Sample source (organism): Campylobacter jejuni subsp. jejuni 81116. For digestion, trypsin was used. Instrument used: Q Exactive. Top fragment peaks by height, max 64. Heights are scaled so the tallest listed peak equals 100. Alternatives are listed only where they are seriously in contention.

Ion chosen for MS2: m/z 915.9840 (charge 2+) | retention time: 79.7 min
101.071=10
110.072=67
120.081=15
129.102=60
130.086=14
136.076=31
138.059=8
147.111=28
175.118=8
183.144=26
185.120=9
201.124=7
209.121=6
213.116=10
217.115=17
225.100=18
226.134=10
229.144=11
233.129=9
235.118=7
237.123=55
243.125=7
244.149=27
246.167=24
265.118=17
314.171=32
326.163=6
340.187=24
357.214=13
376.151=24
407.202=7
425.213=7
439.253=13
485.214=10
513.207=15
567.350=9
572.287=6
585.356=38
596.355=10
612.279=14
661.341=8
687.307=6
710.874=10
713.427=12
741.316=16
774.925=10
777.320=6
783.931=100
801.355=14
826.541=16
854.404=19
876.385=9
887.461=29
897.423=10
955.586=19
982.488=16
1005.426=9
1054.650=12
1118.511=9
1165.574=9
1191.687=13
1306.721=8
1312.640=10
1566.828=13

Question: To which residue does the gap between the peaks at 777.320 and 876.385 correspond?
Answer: A residue mass of 99.068, that of valine (V), matches the observed gap of 99.065.

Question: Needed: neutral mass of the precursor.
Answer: 1829.953 Da, calculated as (m/z − 1.00728) × 2.

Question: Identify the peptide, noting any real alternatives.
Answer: TYPYDHVELKPIEVK 99%

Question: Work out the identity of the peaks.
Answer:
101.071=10 ?
110.072=67 immonium H
120.081=15 ?
129.102=60 y1-H2O
130.086=14 y1-NH3
136.076=31 immonium Y
138.059=8 ?
147.111=28 y1
175.118=8 ?
183.144=26 ?
185.120=9 ?
201.124=7 ?
209.121=6 ?
213.116=10 ?
217.115=17 ?
225.100=18 ?
226.134=10 ?
229.144=11 ?
233.129=9 ?
235.118=7 ?
237.123=55 a2
243.125=7 ?
244.149=27 ?
246.167=24 ?
265.118=17 b2
314.171=32 ?
326.163=6 ?
340.187=24 internal PIE
357.214=13 y3-H2O
376.151=24 internal PYD
407.202=7 ?
425.213=7 ?
439.253=13 internal PIEV
485.214=10 ?
513.207=15 internal PYDH
567.350=9 y5-H2O
572.287=6 ?
585.356=38 y5
596.355=10 y10²⁺
612.279=14 internal PYDHV
661.341=8 ?
687.307=6 ?
710.874=10 ?
713.427=12 ?
741.316=16 internal PYDHVE
774.925=10 y13-H2O²⁺
777.320=6 b6
783.931=100 y13²⁺
801.355=14 ?
826.541=16 y7
854.404=19 ?
876.385=9 b7
887.461=29 ?
897.423=10 ?
955.586=19 y8
982.488=16 ?
1005.426=9 b8
1054.650=12 y9
1118.511=9 b9
1165.574=9 ?
1191.687=13 y10
1306.721=8 y11
1312.640=10 ?
1566.828=13 y13

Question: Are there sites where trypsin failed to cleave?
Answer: No site was missed.

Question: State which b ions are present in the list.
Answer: b2, b6, b7, b8 and b9.

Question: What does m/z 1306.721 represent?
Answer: What appears at m/z 1306.721 is y11, namely the last 11 residues (DHVELKPIEVK), charge 1+.